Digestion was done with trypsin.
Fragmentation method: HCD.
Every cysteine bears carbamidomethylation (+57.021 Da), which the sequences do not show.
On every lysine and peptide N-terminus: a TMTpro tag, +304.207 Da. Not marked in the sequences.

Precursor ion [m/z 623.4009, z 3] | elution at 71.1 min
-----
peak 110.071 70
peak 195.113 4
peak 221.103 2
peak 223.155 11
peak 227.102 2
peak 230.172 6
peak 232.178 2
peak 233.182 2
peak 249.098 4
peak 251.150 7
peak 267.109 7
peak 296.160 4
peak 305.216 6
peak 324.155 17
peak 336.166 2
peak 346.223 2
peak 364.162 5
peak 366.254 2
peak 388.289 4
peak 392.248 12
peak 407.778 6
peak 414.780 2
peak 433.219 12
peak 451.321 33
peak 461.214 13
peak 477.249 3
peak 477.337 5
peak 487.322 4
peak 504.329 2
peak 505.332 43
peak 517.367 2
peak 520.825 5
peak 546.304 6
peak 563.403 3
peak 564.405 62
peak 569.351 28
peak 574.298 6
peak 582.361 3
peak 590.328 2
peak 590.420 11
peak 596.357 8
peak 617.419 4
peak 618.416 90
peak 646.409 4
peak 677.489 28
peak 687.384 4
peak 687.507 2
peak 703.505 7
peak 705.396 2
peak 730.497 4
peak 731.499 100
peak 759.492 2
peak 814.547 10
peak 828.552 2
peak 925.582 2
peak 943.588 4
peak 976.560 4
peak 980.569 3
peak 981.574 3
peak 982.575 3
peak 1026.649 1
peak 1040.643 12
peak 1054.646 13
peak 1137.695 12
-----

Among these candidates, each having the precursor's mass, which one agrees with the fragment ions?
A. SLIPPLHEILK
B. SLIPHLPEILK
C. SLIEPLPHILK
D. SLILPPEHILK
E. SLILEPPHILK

Which one? D, SLILPPEHILK. How many b and y ions match? 8 for A, 7 for B, 10 for C, 17 for D and 13 for E.

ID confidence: 99%
What each peak is: [(110.071, "immonium H"), (195.113, "PP internal"), (223.155, "HI-CO internal"), (227.102, "PE internal"), (249.098, "EH-H2O internal"), (251.150, "HI internal"), (267.109, "EH internal"), (305.216, "whole tag"), (324.155, "PPE internal"), (364.162, "PEH internal"), (392.248, "b1"), (407.778, "y4++"), (451.321, "y1"), (461.214, "PPEH internal"), (477.249, "PEHI internal"), (477.337, "a2"), (487.322, "b2-H2O"), (505.332, "b2"), (520.825, "y6++"), (564.405, "y2"), (569.351, "y7++"), (574.298, "PPEHI internal"), (590.328, "PEHIL internal"), (590.420, "a3"), (596.357, "b8++"), (618.416, "b3"), (677.489, "y3"), (687.384, "PPEHIL internal"), (703.505, "a4"), (731.499, "b4"), (814.547, "y4"), (828.552, "b5"), (925.582, "y5-H2O"), (943.588, "y5"), (1026.649, "a7"), (1040.643, "y6"), (1054.646, "b7"), (1137.695, "y7")]